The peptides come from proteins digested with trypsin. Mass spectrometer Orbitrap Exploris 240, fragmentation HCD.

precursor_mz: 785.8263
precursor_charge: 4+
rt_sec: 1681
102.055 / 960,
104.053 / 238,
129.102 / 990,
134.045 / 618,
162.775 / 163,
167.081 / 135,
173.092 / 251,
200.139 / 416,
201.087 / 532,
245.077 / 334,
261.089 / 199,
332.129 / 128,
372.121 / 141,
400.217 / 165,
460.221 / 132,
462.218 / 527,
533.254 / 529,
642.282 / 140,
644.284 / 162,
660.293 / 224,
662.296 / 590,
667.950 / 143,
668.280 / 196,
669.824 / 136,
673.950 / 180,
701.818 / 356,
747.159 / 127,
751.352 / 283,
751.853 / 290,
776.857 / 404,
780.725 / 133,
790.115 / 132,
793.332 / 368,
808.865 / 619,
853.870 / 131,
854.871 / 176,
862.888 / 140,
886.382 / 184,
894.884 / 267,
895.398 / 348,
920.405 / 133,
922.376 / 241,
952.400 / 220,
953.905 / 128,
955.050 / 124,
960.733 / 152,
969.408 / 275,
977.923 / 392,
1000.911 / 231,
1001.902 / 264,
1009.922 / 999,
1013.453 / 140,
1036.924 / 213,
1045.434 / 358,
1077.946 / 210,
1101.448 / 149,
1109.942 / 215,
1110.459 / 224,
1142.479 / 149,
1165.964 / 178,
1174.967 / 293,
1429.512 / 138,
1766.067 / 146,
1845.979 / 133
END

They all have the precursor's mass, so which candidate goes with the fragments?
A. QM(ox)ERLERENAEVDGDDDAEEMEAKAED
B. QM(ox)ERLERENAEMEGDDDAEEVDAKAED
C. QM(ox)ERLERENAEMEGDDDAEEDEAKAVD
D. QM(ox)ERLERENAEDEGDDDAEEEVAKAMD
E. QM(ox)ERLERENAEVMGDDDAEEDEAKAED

A - QM(ox)ERLERENAEVDGDDDAEEMEAKAED.

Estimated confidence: secure, 99%
Matched peaks: {"b17++": 1009.92, "Imm-E": 102.06, "b13++": 808.87, "y1": 134.05, "y6": 662.30, "AE internal": 201.09, "y5": 533.25, "y4": 462.22, "AK internal": 200.14, "y7": 793.33, "b18++": 1045.43, "b11++": 701.82, "y2-H2O": 245.08, "b12++ isotope": 751.85, "b12++": 751.35, "b15++": 894.88, "AE-CO internal": 173.09, "y8": 922.38, "Imm-M": 104.05, "b17-H2O++": 1000.91, "b16++": 952.40, "b19++": 1109.94, "b18-NH3++": 1036.92, "EM internal": 261.09, "b15-NH3++": 886.38, "b20-NH3++": 1165.96, "EAKA internal": 400.22, "y6-H2O": 644.28, "b19-NH3++": 1101.45, "MEAK internal": 460.22}